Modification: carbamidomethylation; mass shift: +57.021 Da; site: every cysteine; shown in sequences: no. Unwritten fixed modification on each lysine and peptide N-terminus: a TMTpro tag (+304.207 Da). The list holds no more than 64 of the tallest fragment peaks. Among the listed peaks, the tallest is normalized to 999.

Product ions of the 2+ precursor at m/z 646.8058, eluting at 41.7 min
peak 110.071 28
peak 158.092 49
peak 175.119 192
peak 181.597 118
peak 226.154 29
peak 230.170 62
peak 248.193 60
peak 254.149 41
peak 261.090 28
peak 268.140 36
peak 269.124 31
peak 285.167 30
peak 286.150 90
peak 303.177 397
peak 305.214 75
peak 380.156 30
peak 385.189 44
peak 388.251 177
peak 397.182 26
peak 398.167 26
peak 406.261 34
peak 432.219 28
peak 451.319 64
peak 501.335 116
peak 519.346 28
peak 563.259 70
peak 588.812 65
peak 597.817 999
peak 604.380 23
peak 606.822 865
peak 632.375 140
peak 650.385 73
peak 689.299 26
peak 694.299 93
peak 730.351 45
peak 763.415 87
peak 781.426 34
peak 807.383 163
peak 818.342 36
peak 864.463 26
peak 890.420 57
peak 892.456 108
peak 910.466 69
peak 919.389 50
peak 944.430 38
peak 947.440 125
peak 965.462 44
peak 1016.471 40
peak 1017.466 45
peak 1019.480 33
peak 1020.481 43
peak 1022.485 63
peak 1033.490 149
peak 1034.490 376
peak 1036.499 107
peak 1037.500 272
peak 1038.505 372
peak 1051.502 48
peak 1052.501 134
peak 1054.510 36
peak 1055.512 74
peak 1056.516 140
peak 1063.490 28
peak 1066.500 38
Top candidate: T(ph)LMMEQR [very high]
Mods: phosphorylation on T1 | Monoisotopic mass: 1291.5990 Da | Share of listed intensity explained: 38% | Cleavages seen: 6 of 6 | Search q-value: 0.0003 | Precursor neutral mass: 1291.597 Da | Residues whose order the peaks leave open: none
Ions assigned:
175.119	y1+
303.177	y2+
432.219	y3+
563.259	y4+
694.299	y5+
807.383	y6+
730.351	b3+
158.092	y1-NH3+
285.167	y2-H2O+
286.150	y2-NH3+
501.335	b2-H3PO4+
632.375	b3-H3PO4+
763.415	b4-H3PO4+
892.456	b5-H3PO4+
597.817	parent-H3PO4++
305.214	whole tag

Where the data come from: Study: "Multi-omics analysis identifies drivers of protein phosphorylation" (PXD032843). The analysed material came from Mus musculus. The study asks which genetic factors drive protein phosphorylation across genetically diverse mice. Heart, kidney and liver from one male and one female mouse of each of 58 Collaborative Cross strains were profiled for proteins, phosphopeptides and transcripts. Phosphorylation QTL were mapped and mediation analysis identified kinases and other regulators. Each run is a TMT multiplex of many mice. Conditions of this sample: strain: Collaborative Cross strains (mixed in multiplex); material: heart; treatment: fasted 6 hours; extract: Fe-NTA phosphopeptide enrichment; multiplexed samples: male and female mice of 58 Collaborative Cross strains plus pooled reference. Digestion: trypsin. Precursors were fragmented using HCD.